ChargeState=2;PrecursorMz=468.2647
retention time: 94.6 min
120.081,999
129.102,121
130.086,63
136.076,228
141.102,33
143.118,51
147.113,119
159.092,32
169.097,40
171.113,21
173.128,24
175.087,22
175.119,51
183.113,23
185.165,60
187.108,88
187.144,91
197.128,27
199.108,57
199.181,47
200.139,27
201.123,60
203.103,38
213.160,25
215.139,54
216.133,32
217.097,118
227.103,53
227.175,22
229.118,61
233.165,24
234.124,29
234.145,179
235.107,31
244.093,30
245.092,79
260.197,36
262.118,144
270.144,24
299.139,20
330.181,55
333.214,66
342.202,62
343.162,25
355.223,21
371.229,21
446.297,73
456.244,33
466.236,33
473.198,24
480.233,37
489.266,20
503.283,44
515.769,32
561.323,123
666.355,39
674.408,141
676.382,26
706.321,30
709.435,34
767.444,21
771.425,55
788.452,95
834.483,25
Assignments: y1 = 147.113 | y2 = 234.145 | y3 = 333.214 | y4 = 446.297 | y5 = 561.323 | y6 = 674.408 | y7 = 788.452 | b2 = 262.118 | y1-H2O = 129.102 | y1-NH3 = 130.086 | y2-H2O = 216.133 | y4-NH3++ = 215.139 | y7-NH3 = 771.425 | b2-NH3 = 245.092 | b4-NH3 = 473.198 | a2 = 234.124 | internal-VS-H2O = 169.097 | internal-LV-CO = 185.165 | internal-VS = 187.108 | internal-ID-CO = 201.123 | internal-LV = 213.160 | internal-ID = 229.118 | internal-IDL = 342.202 | internal-NID = 343.162 | internal-NIDL = 456.244 | imm. F = 120.081
Sequence: FNIDLVSK [0.99]
Modifications: none
Molecular formula: C43H70N10O13
Calculated mass: 934.5124 Da
Error: +2.6 ppm
Neutral mass: 934.515 Da
Residues the ladder does not order: none

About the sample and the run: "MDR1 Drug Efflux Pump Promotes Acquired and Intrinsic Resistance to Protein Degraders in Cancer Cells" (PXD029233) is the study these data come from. This one is from Homo sapiens. Recorded for this sample: strain: SUM159; material: cancer cells; resistance: MZ1-resistant; extract: total proteome. Digest: trypsin. MS/MS fragmentation: HCD.